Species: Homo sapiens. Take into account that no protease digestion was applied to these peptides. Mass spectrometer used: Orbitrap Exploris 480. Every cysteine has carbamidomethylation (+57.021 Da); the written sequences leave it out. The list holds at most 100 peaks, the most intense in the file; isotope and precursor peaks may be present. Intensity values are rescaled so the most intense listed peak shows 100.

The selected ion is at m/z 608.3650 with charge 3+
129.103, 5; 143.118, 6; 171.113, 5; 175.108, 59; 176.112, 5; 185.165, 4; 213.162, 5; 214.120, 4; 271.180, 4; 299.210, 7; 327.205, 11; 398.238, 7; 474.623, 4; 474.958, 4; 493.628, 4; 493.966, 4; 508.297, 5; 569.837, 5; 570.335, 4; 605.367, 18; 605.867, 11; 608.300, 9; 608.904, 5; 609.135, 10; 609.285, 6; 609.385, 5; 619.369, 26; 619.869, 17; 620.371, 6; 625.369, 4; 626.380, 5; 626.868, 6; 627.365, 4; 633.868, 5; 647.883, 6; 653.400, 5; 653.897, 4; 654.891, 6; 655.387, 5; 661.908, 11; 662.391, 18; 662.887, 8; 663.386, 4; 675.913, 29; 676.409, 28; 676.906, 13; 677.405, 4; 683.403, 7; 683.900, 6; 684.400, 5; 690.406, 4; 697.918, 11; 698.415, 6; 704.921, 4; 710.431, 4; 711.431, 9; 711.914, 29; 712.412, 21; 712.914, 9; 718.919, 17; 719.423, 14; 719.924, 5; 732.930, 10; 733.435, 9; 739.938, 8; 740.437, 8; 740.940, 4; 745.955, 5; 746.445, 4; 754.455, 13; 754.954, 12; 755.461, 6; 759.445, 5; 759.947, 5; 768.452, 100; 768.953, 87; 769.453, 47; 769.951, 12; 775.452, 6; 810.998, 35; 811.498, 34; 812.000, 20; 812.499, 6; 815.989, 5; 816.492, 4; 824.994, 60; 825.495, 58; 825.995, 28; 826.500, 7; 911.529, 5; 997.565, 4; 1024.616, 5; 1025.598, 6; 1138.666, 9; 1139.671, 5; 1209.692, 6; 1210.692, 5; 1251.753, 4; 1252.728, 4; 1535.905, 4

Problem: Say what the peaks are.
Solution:
ion	m/z
y2+	175.108
b2+	171.113
b8+	911.529
b9+	1024.616
b11+	1138.666
b11++	569.837
b12++	619.369
b13++	675.913
b14++	711.431
b15++	739.938
b16+	1535.905
b16++	768.452
b17++	824.994
y4-H2O+	327.205
y14-NH3+	1251.753
y14-NH3++	626.380
b16-H2O++	759.445
b16-NH3++	759.947
b17-H2O++	815.989
a2+	143.118
VL-CO internal	185.165
VL internal	213.162
GGV internal	214.120
y2+ 13C	176.112
b11++ 13C	570.335
b12++ 13C	619.869
b12++ 13C2	620.371
b13++ 13C	676.409
b13++ 13C2	676.906
b13++ 13C3	677.405
b15++ 13C	740.437
b15++ 13C2	740.940
b16++ 13C	768.953
b16++ 13C2	769.453
b16++ 13C3	769.951
b17-H2O++ 13C	816.492
b17++ 13C	825.495
b17++ 13C2	825.995
b17++ 13C3	826.500
b11+ 13C	1139.671

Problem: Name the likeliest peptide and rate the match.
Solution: GLLDRKEVLGGVIAGGLVG, 99%

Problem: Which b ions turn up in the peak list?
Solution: b2, b8, b9, b11, b12, b13, b14, b15, b16 and b17.